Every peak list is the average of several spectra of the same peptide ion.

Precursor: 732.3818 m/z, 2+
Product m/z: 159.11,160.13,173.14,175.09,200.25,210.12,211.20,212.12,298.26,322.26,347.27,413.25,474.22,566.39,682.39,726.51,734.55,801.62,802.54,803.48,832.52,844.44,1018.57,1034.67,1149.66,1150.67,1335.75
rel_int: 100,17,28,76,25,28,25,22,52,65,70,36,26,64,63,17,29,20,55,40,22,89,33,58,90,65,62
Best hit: KWDMTGLDAVSLK
Probability correct: 0.99
Mods: none | Explained intensity: 52% | Bond coverage: 8 of 12 | Order not fixed by the main ion series: M4-T5, G6-L7, S11-K13
Assignments:
  159.11 immonium W
  298.26 b(2)-NH3
  347.27 y(3)
  413.25 b(3)-NH3
  474.22 b(8)^2
  802.54 y(8)
  832.52 b(7)
  1018.57 b(9)
  1034.67 y(10)
  1149.66 y(11)
  1150.67 y(11)+i
  1335.75 y(12)

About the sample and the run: The origin of the sample is Zea mays. Tandem mass spectra were obtained by HCD. Expect fragment mass errors of up to 0.5 m/z.